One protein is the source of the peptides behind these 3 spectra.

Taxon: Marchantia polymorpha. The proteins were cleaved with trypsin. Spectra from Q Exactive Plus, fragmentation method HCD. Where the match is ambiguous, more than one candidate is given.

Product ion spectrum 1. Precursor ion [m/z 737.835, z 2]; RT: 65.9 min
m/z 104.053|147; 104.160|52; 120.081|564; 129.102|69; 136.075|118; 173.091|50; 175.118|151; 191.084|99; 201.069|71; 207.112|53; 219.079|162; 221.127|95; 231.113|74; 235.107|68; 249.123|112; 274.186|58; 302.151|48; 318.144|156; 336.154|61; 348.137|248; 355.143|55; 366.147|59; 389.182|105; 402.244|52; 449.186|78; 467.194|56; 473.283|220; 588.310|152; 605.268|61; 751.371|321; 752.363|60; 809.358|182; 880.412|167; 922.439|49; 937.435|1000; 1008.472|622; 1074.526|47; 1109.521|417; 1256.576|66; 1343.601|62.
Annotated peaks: 175.118 y1 +R, 274.186 y2 +V, 402.244 y3 +Q, 473.283 y4 +A, 588.310 y5 +D, 751.371 y6 +Y, 880.412 y7 +E, 937.435 y8 +G, 1008.472 y9 +A, 1109.521 y10 +T, 1256.576 y11 +F, 219.079 b2 +MS, 366.147 b3 +F, 467.194 b4 +T, 201.069 b2-H2O, 348.137 b3-H2O, 449.186 b4-H2O, 191.084 a2, 173.091 int. TA, 207.112 int. SF-CO, 221.127 int. FT-CO, 231.113 int. FT-H2O, 235.107 int. SF, 249.123 int. FT, 318.144 int. SFT-H2O, 336.154 int. SFT, 104.053 immonium M, 120.081 immonium F, 136.075 immonium Y
First choice: MSFTAGEYDAQVR
Probability correct: 99%

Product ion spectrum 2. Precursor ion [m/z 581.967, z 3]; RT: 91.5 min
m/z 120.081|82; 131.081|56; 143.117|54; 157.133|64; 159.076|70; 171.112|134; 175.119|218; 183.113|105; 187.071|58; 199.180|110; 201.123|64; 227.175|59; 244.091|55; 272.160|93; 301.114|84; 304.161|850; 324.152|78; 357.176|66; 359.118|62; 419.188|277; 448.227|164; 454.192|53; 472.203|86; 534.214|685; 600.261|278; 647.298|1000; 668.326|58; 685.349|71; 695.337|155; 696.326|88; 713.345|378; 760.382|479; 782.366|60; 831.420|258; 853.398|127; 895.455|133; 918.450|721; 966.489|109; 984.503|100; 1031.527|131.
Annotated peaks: 175.119 y1 +R, 304.161 y2 +E, 419.188 y3 +D, 534.214 y4 +D, 647.298 y5 +I, 324.152 y5++, 760.382 y6 +L, 831.420 y7 +A, 918.450 y8 +S, 1031.527 y9 +L, 171.112 b2 +LG, 357.176 b4 +EG, 472.203 b5 +D, 600.261 b6 +Q, 713.345 b7 +L, 984.503 b10 +LSA, 685.349 y12-H2O++, 454.192 b5-H2O, 695.337 b7-H2O, 895.455 b9-H2O, 966.489 b10-H2O, 143.117 a2, 272.160 a3, 131.081 int. SA-CO, 159.076 int. SA, 183.113 int. LS-H2O, 187.071 int. GE, 199.180 int. LL-CO, 201.123 int. LS, 227.175 int. LL, 244.091 int. DQ, 301.114 int. GDQ, 359.118 int. GEGD
First choice: LGEGDQLLSALIDDER
Probability correct: 90%

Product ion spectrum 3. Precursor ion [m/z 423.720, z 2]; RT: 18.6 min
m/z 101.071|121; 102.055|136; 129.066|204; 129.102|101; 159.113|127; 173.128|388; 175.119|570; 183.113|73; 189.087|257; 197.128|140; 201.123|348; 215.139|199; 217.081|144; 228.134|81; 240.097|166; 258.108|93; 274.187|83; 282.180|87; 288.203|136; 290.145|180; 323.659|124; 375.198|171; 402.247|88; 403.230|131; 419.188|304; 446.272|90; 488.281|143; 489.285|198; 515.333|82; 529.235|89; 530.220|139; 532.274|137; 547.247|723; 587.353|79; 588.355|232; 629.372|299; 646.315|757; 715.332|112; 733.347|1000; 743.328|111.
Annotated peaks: 175.119 y1 +R, 290.145 y2 +D, 419.188 y3 +E, 547.247 y4 +Q, 646.315 y5 +V, 323.659 y5++, 733.347 y6 +S, 201.123 b2 +LS, 529.235 y4-H2O, 530.220 y4-NH3, 715.332 y6-H2O, 183.113 b2-H2O, 282.180 b3-H2O, 173.128 a2, 228.134 int. VQ, 240.097 int. QE-H2O, 258.108 int. QE, 101.071 immonium Q, 102.055 immonium E
First choice: LSVQEDR
Probability correct: 99%

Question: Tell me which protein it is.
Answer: Uncharacterized protein (AXG93_1333s1080, A0A176WRK7).

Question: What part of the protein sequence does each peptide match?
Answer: LSVQEDR (48-54), MSFTAGEYDAQVR (162-174), LGEGDQLLSALIDDER (352-367).

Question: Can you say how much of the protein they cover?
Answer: 6% coverage, from 36 of 617 residues.